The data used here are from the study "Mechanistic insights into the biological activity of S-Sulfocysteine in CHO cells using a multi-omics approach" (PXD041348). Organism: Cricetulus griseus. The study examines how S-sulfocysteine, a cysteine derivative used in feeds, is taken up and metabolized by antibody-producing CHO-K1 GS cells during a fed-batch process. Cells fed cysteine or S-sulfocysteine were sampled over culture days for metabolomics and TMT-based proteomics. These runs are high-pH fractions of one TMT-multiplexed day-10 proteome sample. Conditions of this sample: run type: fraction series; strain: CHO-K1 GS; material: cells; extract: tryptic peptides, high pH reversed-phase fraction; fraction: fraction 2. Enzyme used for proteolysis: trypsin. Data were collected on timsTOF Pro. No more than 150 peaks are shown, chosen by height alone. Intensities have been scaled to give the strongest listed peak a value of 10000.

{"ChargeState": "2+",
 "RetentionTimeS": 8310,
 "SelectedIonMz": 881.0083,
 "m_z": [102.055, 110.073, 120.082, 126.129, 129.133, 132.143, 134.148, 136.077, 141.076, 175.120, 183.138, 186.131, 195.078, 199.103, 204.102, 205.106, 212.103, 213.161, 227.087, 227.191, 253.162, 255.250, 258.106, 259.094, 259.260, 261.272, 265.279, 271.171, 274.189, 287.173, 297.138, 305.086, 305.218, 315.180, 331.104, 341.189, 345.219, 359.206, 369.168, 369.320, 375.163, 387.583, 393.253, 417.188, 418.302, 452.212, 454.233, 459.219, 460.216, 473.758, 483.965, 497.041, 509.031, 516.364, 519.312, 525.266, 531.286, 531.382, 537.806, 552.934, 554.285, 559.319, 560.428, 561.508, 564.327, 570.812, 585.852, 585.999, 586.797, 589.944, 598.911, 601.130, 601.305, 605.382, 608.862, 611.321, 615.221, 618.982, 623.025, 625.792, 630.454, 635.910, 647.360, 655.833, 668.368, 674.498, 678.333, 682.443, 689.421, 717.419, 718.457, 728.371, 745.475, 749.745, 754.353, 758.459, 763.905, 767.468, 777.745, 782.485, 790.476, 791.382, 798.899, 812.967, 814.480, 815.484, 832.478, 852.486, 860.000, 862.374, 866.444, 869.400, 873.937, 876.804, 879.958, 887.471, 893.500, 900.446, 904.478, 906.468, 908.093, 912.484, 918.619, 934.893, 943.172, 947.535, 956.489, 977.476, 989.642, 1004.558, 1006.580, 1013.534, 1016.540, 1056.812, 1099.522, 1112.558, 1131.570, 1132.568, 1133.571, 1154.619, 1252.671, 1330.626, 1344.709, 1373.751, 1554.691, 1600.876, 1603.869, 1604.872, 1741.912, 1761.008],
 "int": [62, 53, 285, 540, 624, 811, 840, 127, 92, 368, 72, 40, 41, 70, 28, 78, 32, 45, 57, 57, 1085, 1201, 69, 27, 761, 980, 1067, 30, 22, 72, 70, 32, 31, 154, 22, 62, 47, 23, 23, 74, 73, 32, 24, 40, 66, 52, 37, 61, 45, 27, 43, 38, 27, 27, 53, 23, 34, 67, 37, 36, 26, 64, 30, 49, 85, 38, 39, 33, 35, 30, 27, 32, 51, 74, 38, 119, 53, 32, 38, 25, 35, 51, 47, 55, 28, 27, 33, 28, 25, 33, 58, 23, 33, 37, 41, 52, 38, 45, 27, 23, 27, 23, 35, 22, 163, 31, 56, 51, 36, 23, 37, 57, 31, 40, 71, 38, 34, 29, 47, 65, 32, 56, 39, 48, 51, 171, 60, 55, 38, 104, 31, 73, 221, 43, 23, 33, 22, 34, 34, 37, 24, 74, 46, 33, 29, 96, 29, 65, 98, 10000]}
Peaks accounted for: 175.120 (y1 +R) | 814.480 (y7) | 1016.540 (y9 +SD) | 1131.570 (y10 +D) | 418.302 (b1 +[TMTpro]-L) | 531.382 (b2 +I) | 630.454 (b3 +V) | 745.475 (b4 +D) | 947.535 (b6 +SD) | 1004.558 (b7 +G) | 912.484 (y8-17) | 1761.008 (prec) | 102.055 (imm E) | 126.129 (reporter ion) | 129.133 (reporter ion) | 132.143 (reporter ion) | 134.148 (reporter ion) | 815.484 (y7 iso1)
Plausible peptides:
- [TMTpro]-LIVDSDGLVQELR | 0.90
PTMs: a TMTpro tag on the N-terminus
Chemical formula: C71[13C]7H134N18[15N]2O25
Share of listed intensity explained: 56%
Backbone bonds with an ion: 7 of 12
Organism: Cricetulus griseus
Measured neutral mass: 1760.002 Da